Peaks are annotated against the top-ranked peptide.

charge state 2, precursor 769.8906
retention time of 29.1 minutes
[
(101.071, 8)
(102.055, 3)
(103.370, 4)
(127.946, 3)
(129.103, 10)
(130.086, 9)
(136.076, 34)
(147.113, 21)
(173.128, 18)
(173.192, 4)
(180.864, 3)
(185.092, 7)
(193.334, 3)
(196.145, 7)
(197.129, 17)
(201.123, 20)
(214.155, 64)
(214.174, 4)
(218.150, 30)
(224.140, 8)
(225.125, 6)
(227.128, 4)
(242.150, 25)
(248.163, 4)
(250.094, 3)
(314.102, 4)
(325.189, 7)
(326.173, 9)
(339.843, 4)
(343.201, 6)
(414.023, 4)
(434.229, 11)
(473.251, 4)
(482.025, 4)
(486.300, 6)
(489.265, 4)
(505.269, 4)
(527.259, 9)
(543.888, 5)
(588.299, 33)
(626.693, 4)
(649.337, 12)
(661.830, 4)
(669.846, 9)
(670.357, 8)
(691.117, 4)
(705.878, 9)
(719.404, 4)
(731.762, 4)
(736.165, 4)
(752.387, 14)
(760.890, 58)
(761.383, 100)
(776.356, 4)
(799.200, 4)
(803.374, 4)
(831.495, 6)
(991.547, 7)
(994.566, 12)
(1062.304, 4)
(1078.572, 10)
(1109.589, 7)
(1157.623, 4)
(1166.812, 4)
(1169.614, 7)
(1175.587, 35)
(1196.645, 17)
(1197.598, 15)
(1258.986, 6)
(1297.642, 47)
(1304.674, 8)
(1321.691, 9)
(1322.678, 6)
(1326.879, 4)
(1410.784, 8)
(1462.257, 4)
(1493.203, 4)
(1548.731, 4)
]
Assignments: 147.113: y1; 218.150: y2; 434.229: y4; 505.269: y5; 1297.642: y12; 649.337: y12++; 705.878: y13++; 242.150: b2; 343.201: b3; 129.103: y1-H2O; 130.086: y1-NH3; 201.123: y2-NH3; 489.265: y9-NH3++; 224.140: b2-H2O; 225.125: b2-NH3; 325.189: b3-H2O; 326.173: b3-NH3; 527.259: b5-H2O; 1175.587: b11-NH3; 588.299: b11-NH3++; 101.071: a1; 214.155: a2; 760.890: prec-H2O++; 761.383: prec-NH3++; 102.055: Imm-E; 136.076: Imm-Y
Top hit: QLTSDYGRLASEAK
Estimated confidence: near certain
Modified residues: none
Elemental formula: C65H107N19O24
Theoretical neutral mass: 1537.7736 Da
Intensity explained: 64%
Backbone bonds with an ion: 7 of 13
Protein: Talin-1 (TLN1, Q9Y490)
Observed mass: 1537.767 Da
Stretches of unproven order: S4-L9, S11-E12

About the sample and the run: The analysed material came from Homo sapiens. Fragmentation was done with HCD.